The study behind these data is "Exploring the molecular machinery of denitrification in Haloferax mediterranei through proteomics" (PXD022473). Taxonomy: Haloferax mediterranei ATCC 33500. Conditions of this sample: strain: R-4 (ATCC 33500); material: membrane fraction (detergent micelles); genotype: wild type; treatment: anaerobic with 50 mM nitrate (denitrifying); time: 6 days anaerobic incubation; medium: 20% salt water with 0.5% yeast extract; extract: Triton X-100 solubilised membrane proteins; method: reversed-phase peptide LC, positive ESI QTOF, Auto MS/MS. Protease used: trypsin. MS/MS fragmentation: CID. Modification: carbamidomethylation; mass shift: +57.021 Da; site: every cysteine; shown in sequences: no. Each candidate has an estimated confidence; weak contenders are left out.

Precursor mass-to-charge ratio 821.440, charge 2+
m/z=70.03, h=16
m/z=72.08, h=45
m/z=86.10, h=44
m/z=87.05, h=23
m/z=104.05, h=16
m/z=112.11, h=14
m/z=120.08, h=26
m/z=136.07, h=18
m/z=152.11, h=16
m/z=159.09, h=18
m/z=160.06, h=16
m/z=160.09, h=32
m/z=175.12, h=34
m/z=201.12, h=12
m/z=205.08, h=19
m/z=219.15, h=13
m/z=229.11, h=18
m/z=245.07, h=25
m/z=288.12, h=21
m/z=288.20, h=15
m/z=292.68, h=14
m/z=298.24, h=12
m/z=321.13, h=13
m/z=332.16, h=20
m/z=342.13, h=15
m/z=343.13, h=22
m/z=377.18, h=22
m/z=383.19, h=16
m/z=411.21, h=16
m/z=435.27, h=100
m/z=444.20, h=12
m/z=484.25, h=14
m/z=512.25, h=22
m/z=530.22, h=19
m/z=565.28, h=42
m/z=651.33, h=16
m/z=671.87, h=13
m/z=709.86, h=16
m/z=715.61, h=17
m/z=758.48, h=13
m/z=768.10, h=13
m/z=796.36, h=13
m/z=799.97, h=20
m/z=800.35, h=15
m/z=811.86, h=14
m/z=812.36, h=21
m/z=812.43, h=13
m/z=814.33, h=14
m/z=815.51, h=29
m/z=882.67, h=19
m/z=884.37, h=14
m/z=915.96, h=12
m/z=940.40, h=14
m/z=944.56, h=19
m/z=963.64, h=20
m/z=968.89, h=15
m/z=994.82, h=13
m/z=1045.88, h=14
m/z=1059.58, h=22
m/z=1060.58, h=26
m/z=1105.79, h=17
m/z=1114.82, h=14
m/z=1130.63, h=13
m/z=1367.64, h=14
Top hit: (-17.03)-QLWTADEGPLLFIR
Certainty: 99%
Modified residues: cyclisation to pyroglutamate on the N-terminus
Formula: C78H116N18O21
Monoisotopic mass: 1640.8562 Da
Matched intensity: 35%
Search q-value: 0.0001
Taxon: Haloferax mediterranei
Stretches of unproven order: Q1-W3, P9-L11
Peak assignments: 175.12 [y1], 288.20 [y2], 435.27 [y3], 758.48 [y6], 815.51 [y7], 944.56 [y8], 1059.58 [y9], 1130.63 [y10], 411.21 [b3], 512.25 [b4], 884.37 [b8], 565.28 [b5-H2O], 812.43 [parent-H2O^2+], 86.10 [Imm-L/I], 120.08 [Imm-F], 1060.58 [y9 isotope]